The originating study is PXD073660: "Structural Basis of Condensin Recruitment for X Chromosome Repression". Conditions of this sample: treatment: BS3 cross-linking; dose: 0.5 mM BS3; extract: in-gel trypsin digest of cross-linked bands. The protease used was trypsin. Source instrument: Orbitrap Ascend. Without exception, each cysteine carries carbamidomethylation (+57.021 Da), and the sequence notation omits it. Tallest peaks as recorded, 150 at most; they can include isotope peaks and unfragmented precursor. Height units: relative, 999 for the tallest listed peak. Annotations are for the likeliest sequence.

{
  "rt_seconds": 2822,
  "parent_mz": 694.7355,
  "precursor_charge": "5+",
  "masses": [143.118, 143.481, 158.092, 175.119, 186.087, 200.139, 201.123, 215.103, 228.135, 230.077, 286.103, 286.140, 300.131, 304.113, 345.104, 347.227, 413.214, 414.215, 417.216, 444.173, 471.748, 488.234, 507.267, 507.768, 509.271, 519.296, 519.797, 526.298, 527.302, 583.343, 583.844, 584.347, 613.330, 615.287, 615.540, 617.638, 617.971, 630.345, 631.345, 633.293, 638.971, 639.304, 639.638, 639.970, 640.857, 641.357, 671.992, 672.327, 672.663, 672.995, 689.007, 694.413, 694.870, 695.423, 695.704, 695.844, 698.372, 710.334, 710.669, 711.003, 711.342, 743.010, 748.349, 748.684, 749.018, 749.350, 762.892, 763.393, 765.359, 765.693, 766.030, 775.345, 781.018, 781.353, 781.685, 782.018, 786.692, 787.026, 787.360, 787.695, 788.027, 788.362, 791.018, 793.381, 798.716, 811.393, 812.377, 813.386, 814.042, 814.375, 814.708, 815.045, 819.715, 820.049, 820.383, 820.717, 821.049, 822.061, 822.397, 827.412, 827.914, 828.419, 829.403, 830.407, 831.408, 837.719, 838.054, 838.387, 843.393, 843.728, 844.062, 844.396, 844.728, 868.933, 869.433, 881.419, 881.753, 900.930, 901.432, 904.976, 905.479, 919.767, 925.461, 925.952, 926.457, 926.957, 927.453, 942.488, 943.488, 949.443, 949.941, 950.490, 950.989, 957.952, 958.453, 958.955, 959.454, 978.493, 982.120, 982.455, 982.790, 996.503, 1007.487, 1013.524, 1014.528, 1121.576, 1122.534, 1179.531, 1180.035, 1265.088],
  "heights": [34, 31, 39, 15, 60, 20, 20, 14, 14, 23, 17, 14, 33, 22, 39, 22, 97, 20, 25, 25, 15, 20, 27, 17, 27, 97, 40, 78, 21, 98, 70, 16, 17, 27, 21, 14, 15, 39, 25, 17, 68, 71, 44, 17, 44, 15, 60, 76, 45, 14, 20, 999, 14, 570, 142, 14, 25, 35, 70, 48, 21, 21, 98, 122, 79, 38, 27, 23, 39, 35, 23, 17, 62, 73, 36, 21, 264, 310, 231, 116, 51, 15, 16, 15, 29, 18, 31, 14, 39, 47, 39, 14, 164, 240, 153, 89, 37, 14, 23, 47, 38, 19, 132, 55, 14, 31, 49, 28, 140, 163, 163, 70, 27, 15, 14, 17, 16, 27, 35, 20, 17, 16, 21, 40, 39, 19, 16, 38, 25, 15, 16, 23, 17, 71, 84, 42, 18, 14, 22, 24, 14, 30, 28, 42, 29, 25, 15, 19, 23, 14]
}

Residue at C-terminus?
Residue: arginine (R).

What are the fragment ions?
175.119 y1 +R, 519.296 y10++, 583.343 y11++ +K, 640.857 y12++ +D, 698.372 y13++ +D, 762.892 y14++ +E, 827.412 y15++ +E, 900.930 y16++ +M[Oxidation], 957.952 y17++ +N, 638.971 y17+++, 1007.487 y18++ +V, 671.992 y18+++, 710.334 y19+++ +D, 748.349 y20+++ +N, 1179.531 y21++ +D, 786.692 y21+++, 819.715 y22+++ +V, 843.393 y23+++ +A, 982.120 y27+++, 186.087 b2 +NA, 300.131 b3 +N, 413.214 b4 +L, 526.298 b5 +I, 613.330 b6 +S, 829.403 b8 +TD, 942.488 b9 +I, 1013.524 b10 +A, 868.933 y16-CH4SO++, 925.952 y17-CH4SO++, 949.443 y17-NH3++, 509.271 b5-NH3, 811.393 b8-H2O, 812.377 b8-NH3, 925.461 b9-NH3, 996.503 b10-NH3, 158.092 a2, 200.139 NL-CO internal, 201.123 IS internal, 215.103 VD internal, 228.135 NL internal, 230.077 DN internal, 286.103 STD-H2O internal, 286.140 AVD internal, 304.113 STD internal, 345.104 DND internal, 444.173 VDND internal, 414.215 b4 13C, 519.797 y10++ 13C, 527.302 b5 13C, 583.844 y11++ 13C, 584.347 y11++ 13C2, 639.304 y17+++ 13C, 639.638 y17+++ 13C2, 639.970 y17+++ 13C3, 641.357 y12++ 13C, 672.327 y18+++ 13C, 672.663 y18+++ 13C2, 672.995 y18+++ 13C3, 710.669 y19+++ 13C, 711.003 y19+++ 13C2, 711.342 y19+++ 13C3, 748.684 y20+++ 13C, 749.018 y20+++ 13C2, 749.350 y20+++ 13C3, 763.393 y14++ 13C, 787.026 y21+++ 13C, 787.360 y21+++ 13C2, 787.695 y21+++ 13C3, 813.386 b8-NH3 13C, 820.049 y22+++ 13C, 820.383 y22+++ 13C2, 820.717 y22+++ 13C3, 827.914 y15++ 13C, 828.419 y15++ 13C2, 830.407 b8 13C, 831.408 b8 13C2, 843.728 y23+++ 13C, 844.062 y23+++ 13C2, 844.396 y23+++ 13C3, 869.433 y16-CH4SO++ 13C, 901.432 y16++ 13C, 926.457 y17-CH4SO++ 13C, 926.957 y17-CH4SO++ 13C2, 927.453 y17-CH4SO++ 13C3, 943.488 b9 13C, 949.941 y17-NH3++ 13C, 958.453 y17++ 13C, 958.955 y17++ 13C2, 959.454 y17++ 13C3, 982.455 y27+++ 13C, 982.790 y27+++ 13C2, 1014.528 b10 13C, 1180.035 y21++ 13C

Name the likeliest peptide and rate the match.
NANLISTDIAVDNDVNM[Oxidation]EEDDKPGPSRPATVR, almost certain, 99%